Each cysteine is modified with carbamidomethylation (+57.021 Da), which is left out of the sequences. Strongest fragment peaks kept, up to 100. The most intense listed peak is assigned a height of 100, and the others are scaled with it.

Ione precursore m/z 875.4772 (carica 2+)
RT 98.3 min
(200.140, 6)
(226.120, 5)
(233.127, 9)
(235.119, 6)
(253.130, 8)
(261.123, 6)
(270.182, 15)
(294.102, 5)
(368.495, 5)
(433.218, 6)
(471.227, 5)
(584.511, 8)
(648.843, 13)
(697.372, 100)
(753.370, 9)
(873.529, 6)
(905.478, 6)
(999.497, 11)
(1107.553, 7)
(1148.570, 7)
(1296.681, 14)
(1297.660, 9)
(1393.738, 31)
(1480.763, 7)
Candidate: AVVSPPK(lac)FVFGSESVK, probability 40%; else something unlisted, probability 60%
Precursor neutral mass: 1748.940 Da
Fragment annotation: 270.182 = b3, 648.843 = y11 2+, 697.372 = y12 2+, 753.370 = y7, 999.497 = y9, 1296.681 = y11, 1393.738 = y12, 1480.763 = y13

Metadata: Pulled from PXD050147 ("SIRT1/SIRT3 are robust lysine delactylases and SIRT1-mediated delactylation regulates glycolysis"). Sample source (organism): Homo sapiens. The study asks whether the sirtuins SIRT1 and SIRT3 remove lysine lactylation (Kla) and which proteins they target. Proteins from wild-type, SIRT1 knockout and SIRT3 knockout HepG2 cells were digested, and lactylated or acetylated peptides were enriched with pan-specific antibodies and quantified. Sample details: strain: HepG2; material: cells; health: hepatoblastoma; genotype: SIRT1 knockout; extract: lysine lactylation peptide enrichment (pan anti-Kla). enzyme=trypsin. Spectra were acquired by HCD fragmentation; the instrument was Q Exactive HF.